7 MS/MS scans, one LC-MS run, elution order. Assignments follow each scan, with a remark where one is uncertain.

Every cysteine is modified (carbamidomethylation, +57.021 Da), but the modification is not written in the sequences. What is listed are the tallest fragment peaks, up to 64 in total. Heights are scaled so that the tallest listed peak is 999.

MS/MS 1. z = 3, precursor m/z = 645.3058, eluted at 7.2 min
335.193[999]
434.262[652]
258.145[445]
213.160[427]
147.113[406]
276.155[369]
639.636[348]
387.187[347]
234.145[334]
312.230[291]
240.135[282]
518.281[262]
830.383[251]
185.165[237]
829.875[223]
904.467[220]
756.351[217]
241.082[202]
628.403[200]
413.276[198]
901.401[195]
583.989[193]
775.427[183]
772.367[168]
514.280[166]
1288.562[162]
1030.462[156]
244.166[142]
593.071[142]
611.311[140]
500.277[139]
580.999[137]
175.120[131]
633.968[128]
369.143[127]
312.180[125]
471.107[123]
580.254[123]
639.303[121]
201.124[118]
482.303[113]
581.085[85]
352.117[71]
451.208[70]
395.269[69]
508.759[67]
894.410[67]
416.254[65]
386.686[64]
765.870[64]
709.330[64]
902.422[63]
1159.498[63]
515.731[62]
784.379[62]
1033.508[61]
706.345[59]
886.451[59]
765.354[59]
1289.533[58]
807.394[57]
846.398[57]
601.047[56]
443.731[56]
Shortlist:
- VTLMSEEHKCLSNEEK: low
- KQEQKLEEEEEEEEK: very low
More than one sequence is compatible with the scan.
Measured neutral mass: 1932.896 Da
Matched peaks (first sequence):
147.113 y1
276.155 y2
201.124 b2
765.354 b13²⁺
829.875 b14²⁺
894.410 b15²⁺
258.145 y2-H2O
387.187 y3-H2O
514.280 b5-H2O
772.367 b7-H2O
756.351 b13-H2O²⁺
639.303 precursor-H2O³⁺
639.636 precursor-NH3³⁺
830.383 b14²⁺ isotope

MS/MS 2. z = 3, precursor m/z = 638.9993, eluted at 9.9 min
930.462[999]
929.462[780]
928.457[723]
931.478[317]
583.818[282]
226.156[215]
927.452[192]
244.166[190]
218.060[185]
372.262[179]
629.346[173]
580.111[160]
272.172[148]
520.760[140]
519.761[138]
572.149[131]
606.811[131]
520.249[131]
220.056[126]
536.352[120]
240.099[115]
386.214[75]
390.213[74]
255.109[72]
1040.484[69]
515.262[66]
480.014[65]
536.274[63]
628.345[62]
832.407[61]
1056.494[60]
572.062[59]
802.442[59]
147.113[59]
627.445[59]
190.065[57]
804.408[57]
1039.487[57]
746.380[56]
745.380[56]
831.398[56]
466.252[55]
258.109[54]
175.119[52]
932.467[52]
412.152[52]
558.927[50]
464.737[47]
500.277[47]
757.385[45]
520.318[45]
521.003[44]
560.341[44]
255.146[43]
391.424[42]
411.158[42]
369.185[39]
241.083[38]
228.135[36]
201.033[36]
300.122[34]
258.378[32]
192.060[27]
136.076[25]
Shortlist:
- EQLKEELNENQSTPKK: fairly high
Modified residues: none | Precursor mass error: +3.5 ppm | Bonds covered: 7 of 15 | Measured neutral mass: 1913.976 Da
Matched peaks:
147.113 y1
372.262 y3
560.341 y5
802.442 y7
931.478 y8
466.252 y8²⁺
258.109 b2
757.385 b6
240.099 b2-H2O
241.083 b2-NH3

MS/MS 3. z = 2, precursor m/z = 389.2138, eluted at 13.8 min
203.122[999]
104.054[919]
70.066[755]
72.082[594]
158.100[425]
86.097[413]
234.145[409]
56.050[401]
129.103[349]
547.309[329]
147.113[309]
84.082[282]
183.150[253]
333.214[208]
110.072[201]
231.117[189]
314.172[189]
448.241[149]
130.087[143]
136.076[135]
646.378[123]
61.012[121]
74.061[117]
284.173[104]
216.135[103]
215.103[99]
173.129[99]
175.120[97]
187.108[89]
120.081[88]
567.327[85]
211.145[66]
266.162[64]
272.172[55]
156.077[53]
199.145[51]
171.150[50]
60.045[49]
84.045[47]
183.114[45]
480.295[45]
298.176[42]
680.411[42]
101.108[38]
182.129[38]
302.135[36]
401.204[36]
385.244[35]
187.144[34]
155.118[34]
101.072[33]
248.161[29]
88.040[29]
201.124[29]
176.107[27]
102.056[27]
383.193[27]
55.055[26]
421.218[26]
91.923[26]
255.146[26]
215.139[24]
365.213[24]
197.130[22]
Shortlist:
- MVVDVSK: high
Modified residues: none | Precursor mass error: +3.6 ppm | Bonds covered: 6 of 6 | Measured neutral mass: 776.413 Da
Matched peaks:
147.113 y1
234.145 y2
333.214 y3
448.241 y4
547.309 y5
646.378 y6
231.117 b2
129.103 y1-H2O
130.087 y1-NH3
216.135 y2-H2O
203.122 a2
171.150 int VV-CO
187.108 int VS
199.145 int VV
215.103 int VD
302.135 int DVS
314.172 int VVD
401.204 int VDVS
60.045 Imm-S
72.082 Imm-V
84.082 Imm-K-NH3
88.040 Imm-D
101.108 Imm-K
104.054 Imm-M

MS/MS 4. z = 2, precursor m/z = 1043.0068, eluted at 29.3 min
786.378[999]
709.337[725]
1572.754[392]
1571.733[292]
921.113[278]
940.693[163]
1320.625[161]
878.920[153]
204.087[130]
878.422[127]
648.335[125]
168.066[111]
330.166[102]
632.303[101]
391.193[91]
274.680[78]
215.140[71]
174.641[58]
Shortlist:
- TLDPSPGPPQSCTVGSLSER: fairly high
Modified residues: only the fixed ones | Precursor mass error: +7.0 ppm | Bonds covered: 7 of 19 | Measured neutral mass: 2083.999 Da
Matched peaks:
391.193 y3
648.335 y6
1320.625 y12
709.337 y13²⁺
1571.733 y15
786.378 y15²⁺
878.422 y17²⁺
215.140 b2
330.166 b3
878.920 y17²⁺ isotope

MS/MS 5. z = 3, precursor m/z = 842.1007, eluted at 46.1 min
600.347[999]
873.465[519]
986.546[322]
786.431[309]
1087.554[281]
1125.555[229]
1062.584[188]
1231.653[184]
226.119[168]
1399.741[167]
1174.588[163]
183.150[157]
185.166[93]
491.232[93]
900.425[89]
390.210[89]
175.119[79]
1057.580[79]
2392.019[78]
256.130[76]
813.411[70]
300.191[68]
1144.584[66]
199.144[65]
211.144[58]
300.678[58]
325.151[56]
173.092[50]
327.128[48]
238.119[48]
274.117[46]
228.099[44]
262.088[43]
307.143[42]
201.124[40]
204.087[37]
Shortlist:
- IVSAGEQQSPQPASSALSWPITGGR: high
Modified residues: none | Precursor mass error: +3.4 ppm | Bonds covered: 11 of 24 | Measured neutral mass: 2523.280 Da
Matched peaks:
175.119 y1
390.210 y4
600.347 y6
300.678 y6²⁺
786.431 y7
873.465 y8
986.546 y9
1057.580 y10
1231.653 y12
1399.741 y14
300.191 b3
813.411 b8
1125.555 b11
185.166 a2
183.150 int PI-CO
201.124 int LS
211.144 int PI
226.119 int PQ
238.119 int PAS-H2O
256.130 int PAS
274.117 int SW

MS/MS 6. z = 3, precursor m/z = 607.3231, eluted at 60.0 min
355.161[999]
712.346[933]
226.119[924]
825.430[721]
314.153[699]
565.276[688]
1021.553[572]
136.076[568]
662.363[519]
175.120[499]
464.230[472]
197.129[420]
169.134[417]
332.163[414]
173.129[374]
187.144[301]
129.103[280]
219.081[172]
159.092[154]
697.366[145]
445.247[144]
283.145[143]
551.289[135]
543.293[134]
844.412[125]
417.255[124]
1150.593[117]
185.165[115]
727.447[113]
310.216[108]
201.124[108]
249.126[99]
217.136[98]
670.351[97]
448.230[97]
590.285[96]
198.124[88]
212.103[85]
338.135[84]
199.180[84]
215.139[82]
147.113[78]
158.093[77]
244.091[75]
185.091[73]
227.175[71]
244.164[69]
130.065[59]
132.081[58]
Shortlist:
- MSIIPQEPVLFTGTMR: high
Modified residues: none | Precursor mass error: +5.6 ppm | Bonds covered: 10 of 15 | Measured neutral mass: 1818.947 Da
Matched peaks:
175.120 y1
464.230 y4
565.276 y5
283.145 y5²⁺
712.346 y6
825.430 y7
1021.553 y9
1150.593 y10
219.081 b2
332.163 b3
445.247 b4
670.351 b6
158.093 y1-NH3
314.153 b3-H2O
417.255 a4
169.134 int PV-CO
173.129 int SI-CO
197.129 int PV
198.124 int PQ-CO
199.180 int II-CO
201.124 int SI
226.119 int PQ
227.175 int II
249.126 int FT
355.161 int PQE

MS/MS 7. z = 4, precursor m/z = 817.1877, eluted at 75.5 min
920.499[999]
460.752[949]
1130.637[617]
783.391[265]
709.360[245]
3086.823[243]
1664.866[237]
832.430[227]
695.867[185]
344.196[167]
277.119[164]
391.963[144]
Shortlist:
- AKYAQDEHLITFFVPVFEPLPPQYFIR: low
Measured neutral mass: 3264.722 Da
Matched peaks:
920.499 y7
460.752 y7²⁺
1130.637 y9
709.360 b12²⁺
832.430 b14²⁺
277.119 int FE
344.196 int FVP

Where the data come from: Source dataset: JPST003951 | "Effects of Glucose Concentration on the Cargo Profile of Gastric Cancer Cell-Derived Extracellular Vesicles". The analysed material came from Mus musculus. The study asks how glucose availability shapes the cargo of extracellular vesicles released by gastric cancer cells. GAN-KP mouse gastric cancer cells were cultured in normal glucose, high glucose or long-term high glucose (a model of chronic diabetes), and EVs from the conditioned media were profiled by proteomics and transcriptomics. Experimental condition: strain: GAN-KP gastric cancer cells; material: extracellular vesicles from conditioned medium. Proteolysis was carried out with trypsin. What were the spectra measured on? Q Exactive.